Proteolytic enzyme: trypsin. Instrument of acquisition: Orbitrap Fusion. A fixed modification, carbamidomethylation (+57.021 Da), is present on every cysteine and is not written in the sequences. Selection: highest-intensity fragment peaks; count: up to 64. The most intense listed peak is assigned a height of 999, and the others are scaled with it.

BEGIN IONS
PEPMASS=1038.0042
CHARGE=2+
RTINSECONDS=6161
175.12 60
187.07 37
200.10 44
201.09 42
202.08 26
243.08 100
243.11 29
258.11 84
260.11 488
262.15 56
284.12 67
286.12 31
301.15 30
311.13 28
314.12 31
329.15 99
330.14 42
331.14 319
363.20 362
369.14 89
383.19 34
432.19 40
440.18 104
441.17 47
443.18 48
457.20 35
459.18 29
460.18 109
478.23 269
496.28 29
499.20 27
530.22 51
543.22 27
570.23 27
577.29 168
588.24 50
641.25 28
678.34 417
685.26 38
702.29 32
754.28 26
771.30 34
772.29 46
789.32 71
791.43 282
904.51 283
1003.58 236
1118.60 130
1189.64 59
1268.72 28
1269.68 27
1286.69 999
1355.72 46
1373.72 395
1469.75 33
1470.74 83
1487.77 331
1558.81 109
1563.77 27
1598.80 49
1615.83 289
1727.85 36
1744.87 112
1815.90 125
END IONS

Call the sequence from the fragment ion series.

Neutral precursor mass: 2073.994 Da, from m/z 1038.0042 at charge 2+.

The y ladder begins at 19.018 (water plus a proton) and is read from the C-terminus:
y1 175.12: +156.10 = R
y2 262.15: +87.03 = S
y3 363.20: +101.05 = T
y4 478.23: +115.03 = D
y5 577.29: +99.06 = V
y6 678.34: +101.05 = T
y7 791.43: +113.09 = L/I
y8 904.51: +113.08 = L/I
y9 1003.58: +99.07 = V
y10 1118.60: +115.02 = D
y11 1189.64: +71.04 = A
y12 1286.69: +97.05 = P
y13 1373.72: +87.03 = S
y14 1487.77: +114.05 = N
y15 1558.81: +71.04 = A
y16 1615.83: +57.02 = G
y17 1744.87: +129.04 = E
y18 1815.90: +71.03 = A
Delta mass, final y ion to intact peptide (MH+): 259.10 = a gap that could be C(+57.02) + V, or M + Q

b series, reading in from the N-terminus, initial value a proton (1.007):
b2 260.11: +259.10 = a gap that could be C(+57.02) + V, or M + Q
b3 331.14: +71.03 = A
b4 460.18: +129.04 = E
b 588.24: +128.06 = a gap that could be Q, or A + G
b 702.29: +114.05 = N
b 789.32: +87.03 = S

The steps fix (259.10 Da)AEGANSPADVLLTVDTSR, where a mass stands for residues that they leave open. I and L are not distinguished.

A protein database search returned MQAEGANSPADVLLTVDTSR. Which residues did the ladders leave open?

The gap of 259.10 is MQ, calculated 259.099.
Whole peptide: calculated 2074.000 Da, measured 2073.994.

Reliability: 0.99
Peak assignments: 175.12 is y1 | 262.15 is y2 | 363.20 is y3 | 478.23 is y4 | 577.29 is y5 | 678.34 is y6 | 791.43 is y7 | 904.51 is y8 | 1003.58 is y9 | 1118.60 is y10 | 1189.64 is y11 | 1286.69 is y12 | 1373.72 is y13 | 1487.77 is y14 | 1558.81 is y15 | 1615.83 is y16 | 1744.87 is y17 | 1815.90 is y18 | 260.11 is b2 | 331.14 is b3 | 460.18 is b4 | 588.24 is b6 | 702.29 is b7 | 789.32 is b8 | 1269.68 is y12-17 | 1355.72 is y13-18 | 1469.75 is y14-18 | 1470.74 is y14-17 | 1598.80 is y16-17 | 1727.85 is y17-17 | 243.08 is b2-17 | 314.12 is b3-17 | 499.20 is b5-18 | 570.23 is b6-18 | 685.26 is b7-17 | 772.29 is b8-17 | 432.19 is a4 | 187.07 is internal EG | 200.10 is internal QA | 201.09 is internal AE | 202.08 is internal NS | 243.11 is internal GAN | 258.11 is internal AEG | 284.12 is internal PAD | 311.13 is internal QAE-18 | 329.15 is internal QAE | 330.14 is internal GANS | 383.19 is internal PADV | 496.28 is internal PADVL